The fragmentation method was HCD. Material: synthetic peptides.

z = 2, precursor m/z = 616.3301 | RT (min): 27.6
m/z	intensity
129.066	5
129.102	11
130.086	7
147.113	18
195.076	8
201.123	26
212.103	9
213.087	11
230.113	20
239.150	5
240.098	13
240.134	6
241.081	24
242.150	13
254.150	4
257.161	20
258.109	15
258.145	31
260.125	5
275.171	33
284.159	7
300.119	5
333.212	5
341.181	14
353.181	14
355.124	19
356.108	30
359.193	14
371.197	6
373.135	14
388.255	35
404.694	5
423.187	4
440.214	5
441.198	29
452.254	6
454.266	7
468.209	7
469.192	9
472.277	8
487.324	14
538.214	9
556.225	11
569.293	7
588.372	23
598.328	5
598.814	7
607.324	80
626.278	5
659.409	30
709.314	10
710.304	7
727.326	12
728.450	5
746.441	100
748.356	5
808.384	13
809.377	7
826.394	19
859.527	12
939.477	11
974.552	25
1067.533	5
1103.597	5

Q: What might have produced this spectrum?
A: QEDISATVIQK - 0.99

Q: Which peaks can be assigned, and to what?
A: y7 (746.441) | parent-H2O++ (607.324) | y3 (388.255) | y2 (275.171) | y2-NH3 (258.145) | y6 (659.409) | b3-NH3 (356.108) | int IS (201.123) | y9 (974.552) | b2-NH3 (241.081) | y5 (588.372) | a2 (230.113) | y2-H2O (257.161) | b3-H2O (355.124) | b8-H2O (826.394) | y1 (147.113) | b2 (258.109) | y4 (487.324) | int SATV (359.193) | b3 (373.135) | b2-H2O (240.098) | int IQ (242.150) | b7-H2O (727.326) | y8 (859.527) | b5-NH3 (556.225) | y1-H2O (129.102) | b9-H2O (939.477) | b4-NH3 (469.192) | b4-H2O (468.209) | y1-NH3 (130.086) | y10 (1103.597) | b10-H2O (1067.533) | int SAT (260.125) | b6-H2O (626.278)

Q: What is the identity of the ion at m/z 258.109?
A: That peak, m/z 258.109, is b2: the first 2 residues (QE), charge 1+.

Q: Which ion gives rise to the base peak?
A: Peak m/z 746.441 -> y7: the last 7 residues (SATVIQK), charge 1+.